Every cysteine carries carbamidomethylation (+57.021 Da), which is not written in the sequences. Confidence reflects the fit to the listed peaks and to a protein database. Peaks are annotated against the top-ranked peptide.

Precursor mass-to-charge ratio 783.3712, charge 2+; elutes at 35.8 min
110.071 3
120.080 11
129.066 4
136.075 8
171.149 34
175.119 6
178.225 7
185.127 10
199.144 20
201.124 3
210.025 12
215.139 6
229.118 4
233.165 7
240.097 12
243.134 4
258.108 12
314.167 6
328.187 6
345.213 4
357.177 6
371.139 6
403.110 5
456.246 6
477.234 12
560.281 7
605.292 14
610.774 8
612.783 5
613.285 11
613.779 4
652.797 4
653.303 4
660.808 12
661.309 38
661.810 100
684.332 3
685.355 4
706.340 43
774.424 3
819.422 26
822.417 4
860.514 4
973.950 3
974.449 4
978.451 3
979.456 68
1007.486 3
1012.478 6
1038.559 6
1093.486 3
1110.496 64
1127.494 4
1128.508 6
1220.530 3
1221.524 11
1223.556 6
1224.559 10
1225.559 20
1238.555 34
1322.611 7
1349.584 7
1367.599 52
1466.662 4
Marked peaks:
185.127 → y(1)
314.167 → y(2)
477.234 → y(3)
605.292 → y(4)
706.340 → y(5)
819.422 → y(6)
979.456 → y(7)
1110.496 → y(8)
1238.555 → y(9)
1367.599 → y(10)
1466.662 → y(11)
199.144 → b(2)
328.187 → b(3)
456.246 → b(4)
1221.524 → y(9)-NH3
610.774 → y(9)-H2O++
1349.584 → y(10)-H2O
171.149 → a(2)
201.124 → int VE-CO
215.139 → int IT
229.118 → int VE
240.097 → int EQ-H2O
258.108 → int EQ
357.177 → int VEQ
136.075 → imm Y
Proposed peptide: VVEQMCITQYER[Label:13C(6)15N(4)]
Assignment confidence: 0.99
Formula: C59[13C]6H106N14[15N]4O22S2
Calculated monoisotopic mass: 1564.7253 Da
Backbone bonds with an ion: 11 of 11
Source protein: Major prion protein (PRNP, P04156)
Stretches of unproven order: none

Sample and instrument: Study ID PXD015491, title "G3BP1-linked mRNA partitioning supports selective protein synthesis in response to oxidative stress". The sample material stems from Homo sapiens. The study asks how the stress granule nucleator G3BP1 partitions mRNAs and proteins under arsenite-induced oxidative stress in prostate cancer PC-3 cells. For proteomics, APEX proximity labelling compared heavy SILAC cells expressing APEX-G3BP1 with light SILAC cells expressing empty APEX vector, with or without arsenite. Biotinylated proteins were pulled down with streptavidin and the light and heavy samples were mixed per run. Conditions of this sample: strain: PC-3; material: cells; extract: streptavidin pull-down of APEX-biotinylated proteins; silac mix: light empty-vector APEX control and heavy APEX-G3BP1. The enzyme used for digestion was trypsin. Tandem mass spectra were obtained on Orbitrap Fusion Lumos by means of HCD fragmentation.